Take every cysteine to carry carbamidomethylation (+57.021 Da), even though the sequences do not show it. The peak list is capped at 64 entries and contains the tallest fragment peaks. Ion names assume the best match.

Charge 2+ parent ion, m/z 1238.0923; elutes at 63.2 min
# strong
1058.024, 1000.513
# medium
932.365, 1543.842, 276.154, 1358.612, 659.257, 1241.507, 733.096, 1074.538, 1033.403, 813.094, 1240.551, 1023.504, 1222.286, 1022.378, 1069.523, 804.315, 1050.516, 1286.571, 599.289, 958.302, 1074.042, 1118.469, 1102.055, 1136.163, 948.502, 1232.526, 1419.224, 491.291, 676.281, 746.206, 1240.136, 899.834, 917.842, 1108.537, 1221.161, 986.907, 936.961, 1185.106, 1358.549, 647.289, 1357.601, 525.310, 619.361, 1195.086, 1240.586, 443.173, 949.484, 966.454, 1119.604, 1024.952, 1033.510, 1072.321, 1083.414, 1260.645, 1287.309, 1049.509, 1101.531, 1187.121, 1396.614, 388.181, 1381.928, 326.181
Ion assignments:
m/z 276.154: y2
m/z 932.365: b8
m/z 948.502: y8
m/z 1000.513: y19^2
m/z 1033.403: b9
m/z 1049.509: y20-17^2
m/z 1058.024: y20^2
m/z 1101.531: y21^2
m/z 1286.571: b12
m/z 1357.601: b13
m/z 1396.614: b14-18
m/z 1543.842: y15
Proposed sequence: SWSDPTEETGPVAGILDTETLEK
Posterior probability: 0.40
Alternative assignments: another sequence or form (0.60)

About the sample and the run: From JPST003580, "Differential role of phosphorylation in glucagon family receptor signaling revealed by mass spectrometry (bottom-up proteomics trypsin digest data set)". Origin (species): Homo sapiens. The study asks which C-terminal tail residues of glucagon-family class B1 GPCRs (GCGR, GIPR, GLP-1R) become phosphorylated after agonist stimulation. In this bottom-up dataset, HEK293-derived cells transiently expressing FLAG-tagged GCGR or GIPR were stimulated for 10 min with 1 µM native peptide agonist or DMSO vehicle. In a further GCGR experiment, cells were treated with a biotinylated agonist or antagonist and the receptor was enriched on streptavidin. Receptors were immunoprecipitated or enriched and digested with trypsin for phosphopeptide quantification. The sample: strain: FreeStyle 293-F; material: cells; treatment: biotinylated GCGR antagonist; dose: 1 µM; time: 10 min. Digestion: trypsin.